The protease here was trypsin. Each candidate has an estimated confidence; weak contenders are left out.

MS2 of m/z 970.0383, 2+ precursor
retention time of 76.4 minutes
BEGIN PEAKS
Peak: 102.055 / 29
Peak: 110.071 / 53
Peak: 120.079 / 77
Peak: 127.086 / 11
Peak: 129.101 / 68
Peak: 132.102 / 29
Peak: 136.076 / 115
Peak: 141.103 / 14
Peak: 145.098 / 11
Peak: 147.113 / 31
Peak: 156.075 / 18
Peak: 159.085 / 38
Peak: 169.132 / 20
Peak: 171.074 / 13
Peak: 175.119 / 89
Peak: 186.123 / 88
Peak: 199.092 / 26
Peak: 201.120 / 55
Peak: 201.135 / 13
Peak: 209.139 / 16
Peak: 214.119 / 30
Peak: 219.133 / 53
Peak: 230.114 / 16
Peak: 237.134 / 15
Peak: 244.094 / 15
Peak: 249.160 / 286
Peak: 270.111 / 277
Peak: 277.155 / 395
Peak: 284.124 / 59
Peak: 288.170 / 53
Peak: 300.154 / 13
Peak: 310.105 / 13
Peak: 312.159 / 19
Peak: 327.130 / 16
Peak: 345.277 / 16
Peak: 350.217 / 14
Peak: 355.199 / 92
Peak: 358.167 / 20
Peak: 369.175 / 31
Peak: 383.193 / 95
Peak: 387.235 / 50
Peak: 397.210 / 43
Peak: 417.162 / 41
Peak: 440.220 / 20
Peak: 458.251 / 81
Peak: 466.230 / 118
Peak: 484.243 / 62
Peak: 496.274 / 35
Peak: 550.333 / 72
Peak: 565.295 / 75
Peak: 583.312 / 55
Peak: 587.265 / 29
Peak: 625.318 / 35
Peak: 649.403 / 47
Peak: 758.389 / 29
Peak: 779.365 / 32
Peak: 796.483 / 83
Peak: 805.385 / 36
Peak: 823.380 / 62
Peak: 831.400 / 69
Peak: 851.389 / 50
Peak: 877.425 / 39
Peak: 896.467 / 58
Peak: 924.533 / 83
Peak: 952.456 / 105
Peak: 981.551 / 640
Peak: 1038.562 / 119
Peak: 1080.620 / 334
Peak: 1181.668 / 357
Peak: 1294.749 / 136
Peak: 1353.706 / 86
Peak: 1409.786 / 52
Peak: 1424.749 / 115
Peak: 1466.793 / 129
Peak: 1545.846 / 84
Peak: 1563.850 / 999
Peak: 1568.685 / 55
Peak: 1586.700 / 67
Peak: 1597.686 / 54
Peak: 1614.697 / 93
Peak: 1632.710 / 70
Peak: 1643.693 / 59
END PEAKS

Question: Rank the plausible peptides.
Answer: YLVPGDLTVGQFVYVIR 99%

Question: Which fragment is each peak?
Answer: 175.119 (y(1) +R), 550.333 (y(4) +YVI), 649.403 (y(5) +V), 924.533 (y(7) +QF), 981.551 (y(8) +G), 1080.620 (y(9) +V), 1181.668 (y(10) +T), 1294.749 (y(11) +L), 1409.786 (y(12) +D), 1466.793 (y(13) +G), 1563.850 (y(14) +P), 277.155 (b(2) +YL), 1545.846 (y(14)-H2O), 249.160 (a(2)), 369.175 (VPGD internal), 383.193 (PGDL internal), 484.243 (PGDLT internal), 583.312 (PGDLTV internal), 120.079 (imm. F), 136.076 (imm. Y)

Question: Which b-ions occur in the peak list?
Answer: b2.